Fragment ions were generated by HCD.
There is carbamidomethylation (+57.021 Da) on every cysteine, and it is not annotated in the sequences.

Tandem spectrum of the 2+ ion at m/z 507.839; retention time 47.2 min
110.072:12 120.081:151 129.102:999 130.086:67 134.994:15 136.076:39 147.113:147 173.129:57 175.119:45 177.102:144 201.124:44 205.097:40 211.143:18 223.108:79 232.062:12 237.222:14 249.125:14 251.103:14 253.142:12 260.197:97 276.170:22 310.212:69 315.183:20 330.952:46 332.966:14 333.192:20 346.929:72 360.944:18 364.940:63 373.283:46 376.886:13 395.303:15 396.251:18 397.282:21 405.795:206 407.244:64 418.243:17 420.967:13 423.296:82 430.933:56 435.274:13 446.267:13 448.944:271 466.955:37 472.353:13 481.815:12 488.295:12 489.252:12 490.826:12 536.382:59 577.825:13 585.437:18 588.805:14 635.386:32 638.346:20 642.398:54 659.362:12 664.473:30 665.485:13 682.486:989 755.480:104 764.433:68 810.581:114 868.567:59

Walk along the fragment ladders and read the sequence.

For the precursor at m/z 507.839 in charge state 2+, the neutral mass is 1013.663 Da.

With water plus a proton (19.018) as the starting point, the y ladder from the C-terminus reads:
y1 147.113: +128.095 = K
y2 260.197: +113.084 = L/I
y3 373.283: +113.086 = L/I
y4 472.353: +99.070 = V
y5 585.437: +113.084 = L/I
y6 682.486: +97.049 = P
y7 810.581: +128.095 = K
Spacing between the final y ion and MH+: 204.09 = a gap (could be F + G, in either order)

We read the b series from the N-terminus, starting from a proton (1.007):
b2 205.097: +204.090 = a gap (could be F + G, in either order)
b3 333.192: +128.095 = K
b ion 642.398: +309.206 = a gap that this step does not resolve
b ion 755.480: +113.082 = L/I
b ion 868.567: +113.087 = L/I
Last b ion to whole peptide (MH+, less water): 128.09 = K

Result: [204.090]KPLVLLK, incomplete where a mass is shown. Mass does not tell L from I, so L stands for either.

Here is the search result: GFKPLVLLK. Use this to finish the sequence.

204.090 = GF (calculated 204.090)
The peptide's calculated mass is 1013.664 Da.

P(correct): 0.99
Fragment annotation:
147.113 y1
260.197 y2
373.283 y3
472.353 y4
585.437 y5
682.486 y6
810.581 y7
405.795 y7^2
205.097 b2
333.192 b3
642.398 b6
755.480 b7
868.567 b8
129.102 y1-H2O
130.086 y1-NH3
397.282 y7-NH3^2
315.183 b3-H2O
177.102 a2
211.143 int. PL
276.170 int. FK
310.212 int. PLV
423.296 int. PLVL
536.382 int. PLVLL
120.081 immonium F